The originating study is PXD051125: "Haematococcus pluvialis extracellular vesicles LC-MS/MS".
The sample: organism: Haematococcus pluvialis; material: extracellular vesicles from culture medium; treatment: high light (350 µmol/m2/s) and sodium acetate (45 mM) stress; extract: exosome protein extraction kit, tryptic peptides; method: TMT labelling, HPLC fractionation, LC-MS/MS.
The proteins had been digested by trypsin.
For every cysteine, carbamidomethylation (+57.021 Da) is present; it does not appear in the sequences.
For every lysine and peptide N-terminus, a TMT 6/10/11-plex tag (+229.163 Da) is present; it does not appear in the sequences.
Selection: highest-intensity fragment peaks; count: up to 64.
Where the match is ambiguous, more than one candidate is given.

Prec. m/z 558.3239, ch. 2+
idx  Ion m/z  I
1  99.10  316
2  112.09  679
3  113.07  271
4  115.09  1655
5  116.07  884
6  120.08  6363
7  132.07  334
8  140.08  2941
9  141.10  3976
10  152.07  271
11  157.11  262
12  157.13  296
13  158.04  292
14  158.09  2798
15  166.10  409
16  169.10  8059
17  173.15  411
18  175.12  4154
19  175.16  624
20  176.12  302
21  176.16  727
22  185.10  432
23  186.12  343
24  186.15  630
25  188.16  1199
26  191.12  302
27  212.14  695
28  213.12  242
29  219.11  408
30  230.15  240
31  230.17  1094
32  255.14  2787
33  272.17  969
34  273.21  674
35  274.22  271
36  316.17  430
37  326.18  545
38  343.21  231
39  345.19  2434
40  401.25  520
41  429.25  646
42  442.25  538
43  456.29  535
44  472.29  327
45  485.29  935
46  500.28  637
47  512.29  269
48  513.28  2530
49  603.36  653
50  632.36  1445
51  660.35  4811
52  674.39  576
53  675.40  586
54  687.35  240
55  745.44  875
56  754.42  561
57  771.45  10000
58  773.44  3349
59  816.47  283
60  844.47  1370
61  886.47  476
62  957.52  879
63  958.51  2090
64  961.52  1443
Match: DPAFLAPR (99%)
Elemental formula: C49[13C]4H83N12[15N]O13 | Calculated mass: 1114.6338 Da | Share of listed intensity explained: 75%
Ions assigned: 175.12 [y1], 272.17 [y2], 343.21 [y3], 456.29 [y4], 603.36 [y5], 674.39 [y6], 771.45 [y7], 345.19 [b1], 442.25 [b2], 513.28 [b3], 660.35 [b4], 773.44 [b5], 844.47 [b6], 157.11 [y1-H2O], 158.09 [y1-NH3], 255.14 [y2-NH3], 326.18 [y3-NH3], 754.42 [y7-NH3], 485.29 [a3], 632.36 [a4], 745.44 [a5], 816.47 [a6], 141.10 [internal PA-CO], 169.10 [internal PA], 191.12 [internal AF-CO], 219.11 [internal AF], 316.17 [internal PAF], 429.25 [internal PAFL], 500.28 [internal PAFLA], 112.09 [immonium R-NH3], 120.08 [immonium F], 230.17 [intact tag]